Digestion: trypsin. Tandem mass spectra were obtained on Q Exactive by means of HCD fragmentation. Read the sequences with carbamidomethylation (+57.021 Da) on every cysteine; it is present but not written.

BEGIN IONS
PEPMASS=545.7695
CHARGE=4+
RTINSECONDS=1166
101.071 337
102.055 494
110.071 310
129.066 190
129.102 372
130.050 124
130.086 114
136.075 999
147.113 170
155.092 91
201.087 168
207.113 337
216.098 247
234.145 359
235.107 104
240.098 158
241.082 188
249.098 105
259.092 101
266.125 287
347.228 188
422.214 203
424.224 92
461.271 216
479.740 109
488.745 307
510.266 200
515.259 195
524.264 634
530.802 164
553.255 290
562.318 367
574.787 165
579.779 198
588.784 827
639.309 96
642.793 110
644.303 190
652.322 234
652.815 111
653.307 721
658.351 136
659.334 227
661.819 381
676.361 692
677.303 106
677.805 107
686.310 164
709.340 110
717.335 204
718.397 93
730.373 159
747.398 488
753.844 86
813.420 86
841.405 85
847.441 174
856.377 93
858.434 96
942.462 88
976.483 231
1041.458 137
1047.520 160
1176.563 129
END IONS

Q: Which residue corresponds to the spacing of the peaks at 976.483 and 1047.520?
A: Gap: 71.037 | Match: alanine (A) | Residue mass: 71.037

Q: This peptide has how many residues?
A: Residue count: 19.

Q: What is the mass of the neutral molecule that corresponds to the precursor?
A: It is 2179.049 Da, since (m/z − 1.00728) × 4 gives that value.

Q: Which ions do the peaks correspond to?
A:
136.075 imm. Y
588.784 b10(2+)
653.307 b11(2+)
676.361 y6
524.264 b9(2+)
102.055 imm. E
747.398 y7
129.102 y1-H2O
562.318 y5
234.145 y2
207.113 a2
101.071 imm. Q
488.745 b8(2+)
216.098 int NT
976.483 b8
659.334 y6-NH3
461.271 y4
717.335 b12(2+)
579.779 b10-H2O(2+)
515.259 b9-H2O(2+)
644.303 b11-H2O(2+)
241.082 int EE-H2O
347.228 y3
847.441 b7
147.113 y1
201.087 int AE
1047.520 b9
730.373 y7-NH3
658.351 y6-H2O
1176.563 b10
130.086 y1-NH3
479.740 b8-H2O(2+)
235.107 b2
259.092 int EE
858.434 y8-NH3
718.397 b6
424.224 b7(2+)

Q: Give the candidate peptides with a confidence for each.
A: AYKRQAEEAEEQANTNLSK (high, 99%)

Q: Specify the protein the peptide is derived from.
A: Myosin-6 (MYH6, P13533), residues 1879 to 1897 (not unique: other genes encoding it, 1).

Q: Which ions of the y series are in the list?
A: y1, y2, y3, y4, y5, y6 and y7.

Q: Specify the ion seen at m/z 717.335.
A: The signal at m/z 717.335 corresponds to b12(2+), namely the first 12 residues (AYKRQAEEAEEQ), charge 2+.

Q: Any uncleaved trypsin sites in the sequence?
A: 2, located after K3 and R4.